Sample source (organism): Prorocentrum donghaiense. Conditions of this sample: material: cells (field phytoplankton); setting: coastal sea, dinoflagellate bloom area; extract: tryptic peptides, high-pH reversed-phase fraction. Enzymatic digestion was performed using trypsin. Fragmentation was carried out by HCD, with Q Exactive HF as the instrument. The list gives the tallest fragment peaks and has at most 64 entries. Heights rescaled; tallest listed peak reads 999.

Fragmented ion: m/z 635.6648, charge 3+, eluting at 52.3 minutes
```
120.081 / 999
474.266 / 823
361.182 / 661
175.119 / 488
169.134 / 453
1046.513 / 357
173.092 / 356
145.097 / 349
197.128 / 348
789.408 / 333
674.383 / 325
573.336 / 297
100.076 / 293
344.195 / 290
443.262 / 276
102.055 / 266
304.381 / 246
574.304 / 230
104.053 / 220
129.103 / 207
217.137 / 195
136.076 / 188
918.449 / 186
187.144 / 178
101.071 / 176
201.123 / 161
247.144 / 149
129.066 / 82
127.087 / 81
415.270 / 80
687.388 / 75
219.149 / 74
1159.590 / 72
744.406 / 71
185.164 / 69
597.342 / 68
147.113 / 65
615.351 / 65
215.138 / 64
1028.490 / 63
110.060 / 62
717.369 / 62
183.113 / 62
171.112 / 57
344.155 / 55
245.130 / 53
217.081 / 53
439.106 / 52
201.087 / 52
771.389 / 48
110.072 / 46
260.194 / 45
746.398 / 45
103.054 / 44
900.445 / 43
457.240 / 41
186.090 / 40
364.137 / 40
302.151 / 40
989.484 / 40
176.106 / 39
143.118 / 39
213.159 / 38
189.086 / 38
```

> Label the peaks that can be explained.
| m/z | ion |
|---|---|
| 120.081 | imm F |
| 474.266 | y4 |
| 361.182 | y3 |
| 175.119 | y1 |
| 169.134 | int. PV-CO |
| 1046.513 | y10 |
| 173.092 | b2 |
| 145.097 | a2 |
| 197.128 | int. PV |
| 789.408 | y7 |
| 674.383 | y6 |
| 573.336 | y5 |
| 344.195 | int. PVF |
| 443.262 | int. PVFV |
| 102.055 | imm E |
| 574.304 | int. PVFVM |
| 104.053 | imm M |
| 217.137 | int. ML-CO |
| 918.449 | y8 |
| 101.071 | int. GA-CO |
| 201.123 | int. TV |
| 247.144 | int. VF |
| 129.066 | int. GA |
| 687.388 | int. PVFVML |
| 219.149 | int. VF-CO |
| 1159.590 | y11 |
| 185.164 | int. VI-CO |
| 597.342 | b6-H2O |
| 615.351 | b6 |
| 1028.490 | y10-H2O |
| 183.113 | int. TV-H2O |
| 171.112 | int. LG |
| 344.155 | y3-NH3 |
| 245.130 | int. ML |
| 217.081 | int. DT |
| 201.087 | int. AE |
| 771.389 | y7-H2O |
| 746.398 | b7 |
| 900.445 | y8-H2O |
| 457.240 | y4-NH3 |
| 302.151 | int. MLG |
| 989.484 | y9 |
| 143.118 | int. LG-CO |
| 213.159 | int. VI |
| 189.086 | int. DT-CO |

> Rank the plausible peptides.
1. ATPVFVMLGAEDTVIGER | confident, 99%

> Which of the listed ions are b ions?
b2, b6 and b7.

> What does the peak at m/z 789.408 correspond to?
m/z 789.408 corresponds to y7, i.e. the last 7 residues (DTVIGER), charge 1+.

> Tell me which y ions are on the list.
y1, y3, y4, y5, y6, y7, y8, y9, y10 and y11.